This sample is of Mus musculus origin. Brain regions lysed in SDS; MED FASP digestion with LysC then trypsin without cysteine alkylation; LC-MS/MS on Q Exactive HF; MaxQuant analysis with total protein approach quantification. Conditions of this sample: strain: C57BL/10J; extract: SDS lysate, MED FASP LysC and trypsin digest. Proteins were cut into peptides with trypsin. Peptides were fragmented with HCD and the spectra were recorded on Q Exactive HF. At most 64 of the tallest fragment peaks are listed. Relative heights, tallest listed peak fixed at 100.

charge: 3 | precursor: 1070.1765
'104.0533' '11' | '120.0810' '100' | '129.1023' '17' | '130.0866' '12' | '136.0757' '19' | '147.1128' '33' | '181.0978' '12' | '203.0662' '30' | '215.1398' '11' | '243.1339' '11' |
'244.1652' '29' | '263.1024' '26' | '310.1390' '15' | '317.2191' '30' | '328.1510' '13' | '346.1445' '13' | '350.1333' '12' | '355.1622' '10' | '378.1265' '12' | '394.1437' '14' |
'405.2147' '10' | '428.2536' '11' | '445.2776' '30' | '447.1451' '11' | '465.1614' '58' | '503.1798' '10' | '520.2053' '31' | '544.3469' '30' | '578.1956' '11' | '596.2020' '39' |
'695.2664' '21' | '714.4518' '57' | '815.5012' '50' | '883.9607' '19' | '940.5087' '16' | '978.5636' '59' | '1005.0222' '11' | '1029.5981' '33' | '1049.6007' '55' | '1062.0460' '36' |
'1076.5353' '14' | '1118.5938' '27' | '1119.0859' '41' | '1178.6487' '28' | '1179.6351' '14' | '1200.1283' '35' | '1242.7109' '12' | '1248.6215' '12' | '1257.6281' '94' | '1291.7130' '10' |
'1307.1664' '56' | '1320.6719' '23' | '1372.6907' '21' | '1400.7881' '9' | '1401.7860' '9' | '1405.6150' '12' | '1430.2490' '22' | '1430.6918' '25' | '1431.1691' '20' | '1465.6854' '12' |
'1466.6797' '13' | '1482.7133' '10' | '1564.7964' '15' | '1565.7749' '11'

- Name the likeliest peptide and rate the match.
  SDFDMVDYLNELRESCLEAYTGIVQGLK
Confidence: 0.99
Other contenders: -

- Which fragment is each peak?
  y1: 147.1128
y3: 317.2191
y4: 445.2776
y5: 544.3469
y7: 714.4518
y8: 815.5012
y9: 978.5636
y10: 1049.6007
y11: 1178.6487
y12: 1291.7130
y16^2: 883.9607
y17^2: 940.5087
y18^2: 1005.0222
y19^2: 1062.0460
y20^2: 1118.5938
y21^2: 1200.1283
y22^2: 1257.6281
y23^2: 1307.1664
y24^2: 1372.6907
b2: 203.0662
b3: 350.1333
b4: 465.1614
b5: 596.2020
b6: 695.2664
y1-18: 129.1023
y1-17: 130.0866
y4-17: 428.2536
y22-18^2: 1248.6215
b5-18: 578.1956
int. EL-28: 215.1398
int. EL: 243.1339
int. DF: 263.1024
int. DMV: 346.1445
int. FDM: 394.1437
imm(M): 104.0533
imm(F): 120.0810
imm(Y): 136.0757
y20^2 M+1: 1119.0859